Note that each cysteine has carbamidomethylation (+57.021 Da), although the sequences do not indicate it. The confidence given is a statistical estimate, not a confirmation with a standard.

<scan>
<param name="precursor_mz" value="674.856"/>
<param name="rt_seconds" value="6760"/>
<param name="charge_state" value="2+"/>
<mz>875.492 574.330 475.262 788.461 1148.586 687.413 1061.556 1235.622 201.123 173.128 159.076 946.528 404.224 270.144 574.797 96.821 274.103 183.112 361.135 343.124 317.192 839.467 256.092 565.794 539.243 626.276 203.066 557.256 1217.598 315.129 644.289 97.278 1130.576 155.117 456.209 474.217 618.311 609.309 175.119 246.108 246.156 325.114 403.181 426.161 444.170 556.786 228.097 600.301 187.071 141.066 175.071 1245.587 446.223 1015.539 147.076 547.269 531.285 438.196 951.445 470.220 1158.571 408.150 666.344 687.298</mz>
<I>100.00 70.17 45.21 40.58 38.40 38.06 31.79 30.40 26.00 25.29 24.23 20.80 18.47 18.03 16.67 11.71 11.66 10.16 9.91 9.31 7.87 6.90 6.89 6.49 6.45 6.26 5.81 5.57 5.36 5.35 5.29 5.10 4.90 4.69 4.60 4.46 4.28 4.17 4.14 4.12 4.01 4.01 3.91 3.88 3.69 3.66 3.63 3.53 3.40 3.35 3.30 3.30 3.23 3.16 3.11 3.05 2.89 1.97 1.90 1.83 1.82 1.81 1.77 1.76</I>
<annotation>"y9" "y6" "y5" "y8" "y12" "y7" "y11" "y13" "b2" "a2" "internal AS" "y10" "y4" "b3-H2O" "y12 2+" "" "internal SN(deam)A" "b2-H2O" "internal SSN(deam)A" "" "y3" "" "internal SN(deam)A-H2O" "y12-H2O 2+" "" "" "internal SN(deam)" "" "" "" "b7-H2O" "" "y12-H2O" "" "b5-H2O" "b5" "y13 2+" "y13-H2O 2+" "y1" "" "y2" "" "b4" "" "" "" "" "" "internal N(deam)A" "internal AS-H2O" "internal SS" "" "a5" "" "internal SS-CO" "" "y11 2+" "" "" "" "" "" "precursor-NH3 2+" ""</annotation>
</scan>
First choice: ISSN(deam)ASTIVASAAR
P(correct): 99%
Other contenders: -
Calculated monoisotopic mass: 1347.6994 Da
Explained intensity: 85%
Backbone bonds with an ion: 13 of 13
Stretches of unproven order: none

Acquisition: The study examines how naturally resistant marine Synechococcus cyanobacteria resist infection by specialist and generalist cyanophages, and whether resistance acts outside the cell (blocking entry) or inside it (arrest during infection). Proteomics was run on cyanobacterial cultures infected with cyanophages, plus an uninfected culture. Recorded for this sample: organism: Synechococcus; treatment: cyanophage infection. The sample was digested using trypsin. Spectra from Q Exactive, fragmentation method HCD.